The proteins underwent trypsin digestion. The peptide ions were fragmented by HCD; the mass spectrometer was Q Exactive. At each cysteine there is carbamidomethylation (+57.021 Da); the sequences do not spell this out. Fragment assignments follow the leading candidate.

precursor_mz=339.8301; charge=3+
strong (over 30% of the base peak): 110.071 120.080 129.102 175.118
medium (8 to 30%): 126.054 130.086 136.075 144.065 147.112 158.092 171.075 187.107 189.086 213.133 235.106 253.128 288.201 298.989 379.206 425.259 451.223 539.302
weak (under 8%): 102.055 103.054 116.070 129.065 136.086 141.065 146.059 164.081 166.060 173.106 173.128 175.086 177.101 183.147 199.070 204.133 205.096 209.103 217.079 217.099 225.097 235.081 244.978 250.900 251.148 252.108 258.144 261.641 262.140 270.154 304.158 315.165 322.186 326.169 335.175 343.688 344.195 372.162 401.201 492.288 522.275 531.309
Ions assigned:
ion	m/z
y1	175.118
y2	288.201
y3	425.259
y3(2+)	213.133
y4	539.302
y4(2+)	270.154
y5(2+)	343.688
y6(2+)	401.201
b2	217.079
y1-NH3	158.092
y4-NH3	522.275
y4-NH3(2+)	261.641
y5-NH3(2+)	335.175
b2-H2O	199.070
a2	189.086
int HL	251.148
int NH	252.108
imm(H)	110.071
imm(F)	120.080
Match: DTDFNHLR, 0.99
Modifications: none; Mass error: +0.9 ppm; Share of listed intensity explained: 47%; Backbone bonds with an ion: 6 of 7; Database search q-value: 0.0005; Source protein: Altered inheritance of mitochondria protein 18, mitochondrial (DASC09_036660, A0AAV5QNQ2); Location: 196-203; Measured neutral mass: 1016.468 Da; Order not shown by the fragments: D1-T2